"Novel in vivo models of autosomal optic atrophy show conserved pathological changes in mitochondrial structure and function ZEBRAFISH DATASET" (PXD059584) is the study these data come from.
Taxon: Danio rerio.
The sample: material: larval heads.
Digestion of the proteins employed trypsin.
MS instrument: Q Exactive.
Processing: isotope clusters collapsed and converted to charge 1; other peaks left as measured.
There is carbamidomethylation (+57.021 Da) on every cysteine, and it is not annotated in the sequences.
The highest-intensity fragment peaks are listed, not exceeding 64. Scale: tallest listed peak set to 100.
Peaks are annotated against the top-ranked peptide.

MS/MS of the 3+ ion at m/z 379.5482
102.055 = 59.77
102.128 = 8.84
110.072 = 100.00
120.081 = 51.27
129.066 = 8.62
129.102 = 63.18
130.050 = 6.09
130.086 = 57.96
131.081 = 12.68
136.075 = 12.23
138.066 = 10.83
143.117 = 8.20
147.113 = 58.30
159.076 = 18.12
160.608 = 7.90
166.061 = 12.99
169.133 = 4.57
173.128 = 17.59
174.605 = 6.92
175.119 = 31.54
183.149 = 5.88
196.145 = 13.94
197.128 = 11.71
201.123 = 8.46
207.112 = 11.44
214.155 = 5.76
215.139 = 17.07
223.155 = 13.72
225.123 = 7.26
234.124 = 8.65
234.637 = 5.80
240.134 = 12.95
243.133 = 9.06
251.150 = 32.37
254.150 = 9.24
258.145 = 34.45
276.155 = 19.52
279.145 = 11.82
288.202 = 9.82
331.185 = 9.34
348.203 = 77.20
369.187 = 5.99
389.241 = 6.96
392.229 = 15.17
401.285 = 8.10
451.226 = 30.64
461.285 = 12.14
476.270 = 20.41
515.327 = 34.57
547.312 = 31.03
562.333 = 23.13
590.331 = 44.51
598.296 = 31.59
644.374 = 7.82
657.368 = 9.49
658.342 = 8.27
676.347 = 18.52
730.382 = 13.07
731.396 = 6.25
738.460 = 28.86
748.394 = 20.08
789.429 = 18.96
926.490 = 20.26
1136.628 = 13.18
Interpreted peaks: 147.113 = y1, 276.155 = y2, 389.241 = y3, 476.270 = y4, 547.312 = y5, 676.347 = y6, 789.429 = y7, 926.490 = y8, 348.203 = b3, 174.605 = b3++, 461.285 = b4, 590.331 = b5, 331.185 = b6++, 748.394 = b7, 129.102 = y1-H2O, 130.086 = y1-NH3, 258.145 = y2-H2O, 658.342 = y6-H2O, 730.382 = b7-H2O, 183.149 = a2, 562.333 = a5, 1136.628 = parent, 131.081 = int. AS-CO, 159.076 = int. AS, 173.128 = int. SL-CO, 201.123 = int. SL, 215.139 = int. LE-CO, 223.155 = int. LH-CO, 225.123 = int. LE-H2O, 243.133 = int. LE, 251.150 = int. LH, 451.226 = int. HLEA, 102.055 = imm. E, 110.072 = imm. H
Interpretation: PLHLEASLEK
Match probability: 0.99
Molecular formula: C51H85N13O16
Error: -0.8 ppm
Share of listed intensity explained: 69%
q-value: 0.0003
Protein: S-arrestin (saga, Q6NUV2)
Position in protein: 197-206
Species: Danio rerio
Measured neutral mass: 1135.623 Da
Order not shown by the fragments: P1-L2